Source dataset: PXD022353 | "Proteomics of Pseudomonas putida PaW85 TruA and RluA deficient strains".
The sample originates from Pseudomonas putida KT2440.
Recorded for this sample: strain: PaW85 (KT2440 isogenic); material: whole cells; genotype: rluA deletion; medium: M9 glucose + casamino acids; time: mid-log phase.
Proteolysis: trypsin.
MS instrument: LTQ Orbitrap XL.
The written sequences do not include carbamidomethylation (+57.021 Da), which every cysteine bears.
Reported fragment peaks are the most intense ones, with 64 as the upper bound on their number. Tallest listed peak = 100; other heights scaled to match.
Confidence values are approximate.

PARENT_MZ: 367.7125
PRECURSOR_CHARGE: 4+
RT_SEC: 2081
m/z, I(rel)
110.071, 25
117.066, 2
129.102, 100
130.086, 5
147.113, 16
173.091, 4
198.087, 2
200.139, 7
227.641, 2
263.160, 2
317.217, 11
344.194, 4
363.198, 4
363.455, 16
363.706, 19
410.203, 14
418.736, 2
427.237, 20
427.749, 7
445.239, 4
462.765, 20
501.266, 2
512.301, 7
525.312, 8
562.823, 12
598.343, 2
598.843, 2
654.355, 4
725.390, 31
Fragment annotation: y1 147.11 | y3 317.22 | y4(2+) 227.64 | y5 525.31 | y5(2+) 263.16 | y6 654.36 | y7 725.39 | y7(2+) 363.20 | y9(2+) 462.77 | y10(2+) 512.30 | y11(2+) 562.82 | y12(2+) 598.34 | b4 344.19 | b5 445.24 | y1-H2O 129.10 | y1-NH3 130.09 | y8-NH3(2+) 418.74 | b8-NH3(2+) 363.71 | prec-NH3(4+) 363.46 | internal-AT 173.09 | internal-AK 200.14 | imm(H) 110.07 | y12(2+) iso1 598.84
Candidates, best first:
1. KGSATVAKAEAHGLK [0.99]
Molecular formula: C63H110N20O20 | Precursor mass error: +0.3 ppm | Matched intensity: 87% | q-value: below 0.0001 | From protein: Ketol-acid reductoisomerase (NADP(+)) (ilvC, Q88DZ0) | Position in protein: 48-62 | Observed mass: 1466.821 Da | Residues whose order the peaks leave open: K1-S3, A7-K8, G13-L14